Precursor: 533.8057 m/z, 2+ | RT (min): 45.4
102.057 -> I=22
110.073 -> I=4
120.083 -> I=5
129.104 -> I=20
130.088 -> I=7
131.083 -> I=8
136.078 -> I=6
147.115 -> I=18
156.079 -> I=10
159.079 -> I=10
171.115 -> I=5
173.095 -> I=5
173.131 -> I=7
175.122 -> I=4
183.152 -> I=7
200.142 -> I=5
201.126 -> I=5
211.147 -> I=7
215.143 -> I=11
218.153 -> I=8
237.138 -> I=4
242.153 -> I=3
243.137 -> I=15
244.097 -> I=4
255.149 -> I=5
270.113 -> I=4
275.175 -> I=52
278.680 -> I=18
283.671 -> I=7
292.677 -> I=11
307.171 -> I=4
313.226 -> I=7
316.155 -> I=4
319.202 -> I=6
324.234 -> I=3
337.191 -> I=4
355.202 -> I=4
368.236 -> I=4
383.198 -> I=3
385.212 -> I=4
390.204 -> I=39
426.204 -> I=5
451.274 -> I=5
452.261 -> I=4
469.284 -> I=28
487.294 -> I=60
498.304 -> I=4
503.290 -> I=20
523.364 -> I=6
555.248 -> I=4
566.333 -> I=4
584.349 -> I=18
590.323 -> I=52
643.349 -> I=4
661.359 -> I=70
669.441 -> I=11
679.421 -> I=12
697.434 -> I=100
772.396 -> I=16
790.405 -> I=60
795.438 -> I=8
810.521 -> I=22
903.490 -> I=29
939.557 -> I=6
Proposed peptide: SALGQEILVH
Reliability: low
Precursor neutral mass: 1065.597 Da
Annotation:
102.057  imm E
110.073  imm H
131.083  a2
156.079  y1
159.079  b2
237.138  y2-H2O
255.149  y2
368.236  y3

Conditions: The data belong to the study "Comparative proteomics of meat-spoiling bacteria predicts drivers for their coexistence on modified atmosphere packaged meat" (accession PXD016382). The digestion used trypsin. The peptide ions were fragmented by HCD; the mass spectrometer was Q Exactive HF-X.